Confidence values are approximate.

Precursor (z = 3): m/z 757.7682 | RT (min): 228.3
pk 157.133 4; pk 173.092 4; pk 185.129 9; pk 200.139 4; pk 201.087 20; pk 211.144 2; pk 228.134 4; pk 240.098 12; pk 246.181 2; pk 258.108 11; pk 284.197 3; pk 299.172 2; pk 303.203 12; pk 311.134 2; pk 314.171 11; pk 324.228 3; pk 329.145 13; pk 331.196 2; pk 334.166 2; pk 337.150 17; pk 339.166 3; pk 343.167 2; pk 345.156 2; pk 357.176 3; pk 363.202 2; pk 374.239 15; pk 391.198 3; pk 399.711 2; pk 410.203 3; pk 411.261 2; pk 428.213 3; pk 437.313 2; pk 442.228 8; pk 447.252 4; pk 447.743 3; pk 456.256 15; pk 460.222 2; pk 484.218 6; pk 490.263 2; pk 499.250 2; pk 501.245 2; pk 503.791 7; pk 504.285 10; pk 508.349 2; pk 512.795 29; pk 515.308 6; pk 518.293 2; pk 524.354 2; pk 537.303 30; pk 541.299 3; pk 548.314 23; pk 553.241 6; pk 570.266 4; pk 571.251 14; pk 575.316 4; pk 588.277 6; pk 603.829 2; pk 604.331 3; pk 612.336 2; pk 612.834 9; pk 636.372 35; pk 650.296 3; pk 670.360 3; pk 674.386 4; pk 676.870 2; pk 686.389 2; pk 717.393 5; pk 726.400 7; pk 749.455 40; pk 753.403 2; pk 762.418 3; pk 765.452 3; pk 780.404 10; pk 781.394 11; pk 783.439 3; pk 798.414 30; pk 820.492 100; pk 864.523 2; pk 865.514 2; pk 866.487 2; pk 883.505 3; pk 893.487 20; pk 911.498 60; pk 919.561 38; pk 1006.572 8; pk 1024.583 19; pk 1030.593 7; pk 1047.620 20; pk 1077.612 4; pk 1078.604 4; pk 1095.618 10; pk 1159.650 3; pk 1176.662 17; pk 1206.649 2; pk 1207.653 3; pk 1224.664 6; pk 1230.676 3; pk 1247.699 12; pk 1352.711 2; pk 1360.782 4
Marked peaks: 246.181 = y2, 303.203 = y3, 374.239 = y4, 537.303 = y5, 636.372 = y6, 749.455 = y7, 820.492 = y8, 919.561 = y9, 1047.620 = y10, 1176.662 = y11, 1247.699 = y12, 1360.782 = y13, 501.245 = b4, 588.277 = b5, 798.414 = b7, 911.498 = b8, 1024.583 = b9, 1095.618 = b10, 1224.664 = b11, 1352.711 = b12, 1030.593 = y10-NH3, 1230.676 = y12-NH3, 337.150 = b3-NH3, 484.218 = b4-NH3, 570.266 = b5-H2O, 571.251 = b5-NH3, 780.404 = b7-H2O, 781.394 = b7-NH3, 893.487 = b8-H2O, 1006.572 = b9-H2O, 1077.612 = b10-H2O, 1206.649 = b11-H2O, 883.505 = a8, 157.133 = int(LA-CO), 173.092 = int(AE-CO), 185.129 = int(LA), 200.139 = int(QV-CO), 201.087 = int(AE), 211.144 = int(PL), 228.134 = int(QV), 240.098 = int(EQ-H2O), 258.108 = int(EQ), 284.197 = int(VAI), 299.172 = int(QVA), 311.134 = int(AEQ-H2O), 314.171 = int(LAE), 324.228 = int(PLI), 329.145 = int(AEQ), 339.166 = int(EQV-H2O), 357.176 = int(EQV), 391.198 = int(VYAG), 411.261 = int(SPLI), 428.213 = int(AEQV), 437.313 = int(PLIL), 442.228 = int(LAEQ), 460.222 = int(PQFS), 508.349 = int(PLILA), 670.360 = int(PQFSPL), 1207.653 = b11-H2O 13C
Candidate: QPQFSPLILAEQVAIVYAGVK [90%]
Modified residues: none
Molecular formula: C107H171N25O29
Calculated mass: 2270.2675 Da
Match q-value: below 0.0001
Measured neutral mass: 2270.283 Da
Order taken from the database: Q1-F4, P6-L7, V20-K21

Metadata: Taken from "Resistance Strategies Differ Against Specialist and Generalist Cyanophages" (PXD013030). Proteins were proteolysed with trypsin. The fragmentation method was HCD, and the measurements were made on Q Exactive.